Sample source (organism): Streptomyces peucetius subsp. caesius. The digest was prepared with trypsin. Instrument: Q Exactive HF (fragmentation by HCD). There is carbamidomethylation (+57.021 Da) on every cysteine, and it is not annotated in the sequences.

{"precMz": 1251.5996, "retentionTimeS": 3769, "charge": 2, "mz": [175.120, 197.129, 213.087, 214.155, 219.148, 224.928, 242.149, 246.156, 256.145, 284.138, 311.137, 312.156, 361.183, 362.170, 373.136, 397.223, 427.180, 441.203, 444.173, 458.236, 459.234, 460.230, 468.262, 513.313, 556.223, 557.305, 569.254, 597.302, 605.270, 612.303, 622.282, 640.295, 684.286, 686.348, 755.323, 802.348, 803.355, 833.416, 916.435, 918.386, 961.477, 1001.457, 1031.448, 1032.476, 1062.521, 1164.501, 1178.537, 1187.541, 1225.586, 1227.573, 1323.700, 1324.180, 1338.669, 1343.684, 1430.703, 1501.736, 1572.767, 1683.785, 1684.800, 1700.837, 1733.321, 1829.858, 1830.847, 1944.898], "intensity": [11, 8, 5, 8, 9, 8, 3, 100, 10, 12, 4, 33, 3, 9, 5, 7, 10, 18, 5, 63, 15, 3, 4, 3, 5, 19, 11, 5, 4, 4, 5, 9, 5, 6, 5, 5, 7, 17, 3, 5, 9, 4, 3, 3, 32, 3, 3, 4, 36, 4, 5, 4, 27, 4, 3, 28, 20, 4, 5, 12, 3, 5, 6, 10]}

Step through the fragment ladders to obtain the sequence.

Precursor: m/z 1251.5996; charge: 2+; neutral mass: 2501.185 Da.

y fragments, read from the C-terminus, starting with one water and one proton (19.018):
y1 175.120: +156.102 = R
y2 246.156: +71.036 = A
y3 361.183: +115.027 = D
y4 458.236: +97.053 = P
y5 557.305: +99.069 = V
y6 686.348: +129.043 = E
y7 833.416: +147.068 = F
y8 961.477: +128.061 = Q
y9 1062.521: +101.044 = T
y10 1225.586: +163.065 = Y
y11 1338.669: +113.083 = L/I
y12 1501.736: +163.067 = Y
y13 1572.767: +71.031 = A
y14 1700.837: +128.070 = Q
y16 1944.898: +244.061 = possibly D + E
Difference between MH+ and the last y ion: 557.29 = an unresolved gap

b series, N-terminal end first, starting from the mass of a proton (1.007):
b(n) 362.170: +361.163 = an unresolved gap
b(n) 1001.457: +639.287 = an unresolved gap

The complement of y 1944.898 lies 196.13 from b 362.170: possibly P + V

Result: <gap 361.163><gap 196.13><gap 244.061>QAYLYTQFEVPDAR, incomplete where a mass is shown. I and L are not distinguished.

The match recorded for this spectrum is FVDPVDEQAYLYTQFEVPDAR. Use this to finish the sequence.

Gap 361.163 -> FVD (361.164)
Gap 196.13 -> PV (196.121)
Gap 244.061 -> DE (244.070)
Its calculated mass is 2501.175 Da, and the precursor gives 2501.185.

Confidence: confident
Assigned peaks: 175.120 (y1+) | 197.129 (int PV) | 213.087 (int DP) | 219.148 (a2+) | 246.156 (y2+) | 312.156 (int VDP) | 361.183 (y3+) | 362.170 (b3+) | 373.136 (int DEQ) | 427.180 (int DPVD) | 444.173 (int DEQA) | 458.236 (y4+) | 557.305 (y5+) | 569.254 (int PVDEQ) | 640.295 (int PVDEQA) | 686.348 (y6+) | 833.416 (y7+) | 961.477 (y8+) | 1001.457 (b9+) | 1062.521 (y9+) | 1225.586 (y10+) | 1338.669 (y11+) | 1501.736 (y12+) | 1572.767 (y13+) | 1700.837 (y14+) | 1829.858 (y15+) | 1830.847 (y15+ M+1) | 1944.898 (y16+)